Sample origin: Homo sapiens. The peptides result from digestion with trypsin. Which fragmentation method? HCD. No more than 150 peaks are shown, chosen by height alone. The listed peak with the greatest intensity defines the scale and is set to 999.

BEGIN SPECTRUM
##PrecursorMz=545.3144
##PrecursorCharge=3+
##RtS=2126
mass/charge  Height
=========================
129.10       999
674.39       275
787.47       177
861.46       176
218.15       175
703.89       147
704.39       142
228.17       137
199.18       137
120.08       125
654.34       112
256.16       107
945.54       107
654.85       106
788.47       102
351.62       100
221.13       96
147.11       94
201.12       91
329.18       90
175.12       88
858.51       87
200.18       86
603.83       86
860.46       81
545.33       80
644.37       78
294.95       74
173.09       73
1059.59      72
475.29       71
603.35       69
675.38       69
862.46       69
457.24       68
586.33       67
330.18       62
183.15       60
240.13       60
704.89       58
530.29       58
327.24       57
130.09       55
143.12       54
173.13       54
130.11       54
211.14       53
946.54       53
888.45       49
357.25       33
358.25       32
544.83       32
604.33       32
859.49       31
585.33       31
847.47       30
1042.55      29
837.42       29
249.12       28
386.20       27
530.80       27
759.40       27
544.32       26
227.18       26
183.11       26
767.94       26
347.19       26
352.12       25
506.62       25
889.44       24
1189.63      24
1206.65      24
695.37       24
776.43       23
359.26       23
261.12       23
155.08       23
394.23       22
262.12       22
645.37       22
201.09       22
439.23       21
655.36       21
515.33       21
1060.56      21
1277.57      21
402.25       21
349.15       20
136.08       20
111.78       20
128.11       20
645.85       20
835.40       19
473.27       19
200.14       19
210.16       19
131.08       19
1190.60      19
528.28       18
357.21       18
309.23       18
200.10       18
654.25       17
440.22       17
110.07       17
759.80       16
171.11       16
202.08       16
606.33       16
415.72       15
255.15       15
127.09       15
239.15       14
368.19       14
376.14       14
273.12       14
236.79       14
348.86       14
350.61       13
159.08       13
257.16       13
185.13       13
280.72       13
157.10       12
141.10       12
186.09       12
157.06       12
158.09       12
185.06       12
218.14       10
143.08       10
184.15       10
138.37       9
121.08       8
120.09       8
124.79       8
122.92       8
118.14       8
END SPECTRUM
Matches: {"VKVTFNSALAQKEAK": 0.99}
Modified residues: none | Elemental formula: C73H124N20O22 | Calculated mass: 1632.9199 Da | Protein match: Integral membrane protein 2B (ITM2B, Q9Y287) | Position in protein: 2-16
Fragment ions:
* 120.08 = imm(F)
* 121.08 = imm(F) 13C
* 129.10 = y1-H2O+
* 130.09 = y1-NH3+
* 130.11 = y1-H2O+ 13C
* 131.08 = SA-CO internal
* 147.11 = y1+
* 159.08 = SA internal
* 173.09 = EA-CO internal
* 185.13 = AL internal
* 200.10 = AQ internal
* 200.14 = y2-H2O+
* 201.09 = EA internal
* 201.12 = y2-NH3+
* 202.08 = NS internal
* 210.16 = b2-H2O+
* 211.14 = b2-NH3+
* 218.15 = y2+
* 221.13 = TF-CO internal
* 228.17 = b2+
* 249.12 = TF internal
* 256.16 = ALA internal
* 257.16 = QK internal
* 262.12 = FN internal
* 273.12 = NSA internal
* 309.23 = b3-H2O+
* 327.24 = b3+
* 329.18 = y3-H2O+
* 347.19 = y3+
* 349.15 = FNS internal
* 368.19 = QKE-H2O internal
* 386.20 = QKE internal
* 394.23 = y7++
* 415.72 = b8-NH3++
* 457.24 = AQKE internal
* 473.27 = y9++
* 475.29 = y4+
* 530.29 = y10++
* 530.80 = y10++ 13C
* 585.33 = y5-H2O+
* 586.33 = y5-NH3+
* 603.35 = y5+
* 603.83 = y11++
* 604.33 = y11++ 13C
* 644.37 = b12++
* 645.85 = y12-NH3++
* 654.34 = y12++
* 674.39 = y6+
* 675.38 = y6+ 13C
* 695.37 = y13-NH3++
* 703.89 = y13++
* 704.39 = y13++ 13C
* 704.89 = y13++ 13C2
* 759.40 = b7-NH3+
* 767.94 = y14++
* 776.43 = b7+
* 787.47 = y7+
* 788.47 = y7+ 13C
* 847.47 = b8+
* 858.51 = y8+
* 945.54 = y9+
* 946.54 = y9+ 13C
* 1042.55 = y10-NH3+
* 1059.59 = y10+
* 1189.63 = y11-NH3+
* 1206.65 = y11+